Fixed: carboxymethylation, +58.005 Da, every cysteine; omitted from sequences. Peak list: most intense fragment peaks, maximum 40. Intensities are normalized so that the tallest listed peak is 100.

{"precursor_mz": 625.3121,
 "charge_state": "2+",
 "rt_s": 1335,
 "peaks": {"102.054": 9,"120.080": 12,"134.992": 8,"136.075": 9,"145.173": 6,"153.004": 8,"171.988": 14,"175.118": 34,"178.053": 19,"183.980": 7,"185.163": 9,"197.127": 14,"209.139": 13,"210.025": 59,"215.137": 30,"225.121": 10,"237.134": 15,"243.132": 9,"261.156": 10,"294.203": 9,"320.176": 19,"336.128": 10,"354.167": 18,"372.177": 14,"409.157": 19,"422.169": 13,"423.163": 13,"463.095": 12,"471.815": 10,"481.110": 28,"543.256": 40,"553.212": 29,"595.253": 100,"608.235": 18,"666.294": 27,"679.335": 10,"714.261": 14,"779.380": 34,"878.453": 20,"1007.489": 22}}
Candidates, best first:
#1 ELEVLLMCNK	near certain, 99%
Modifications: only the fixed ones
Calculated mass: 1248.6094 Da
Mass error: +0.2 ppm
Intensity explained: 32%
Taxon: Homo sapiens
Annotation:
y6 779.380
a2 215.137
y4 553.212
y5 666.294
y8 1007.489
y7 878.453
b3-H2O 354.167
b3 372.177
y3 422.169
y2 261.156
b2-H2O 225.121
b2 243.132
a1 102.054

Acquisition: This sample is of Homo sapiens origin. Sample conditions: material: sperm; extract: acid-extracted protamines, gel bands of protamine 1 and 2. The enzyme used for digestion was trypsin. Measured on Orbitrap Fusion Lumos.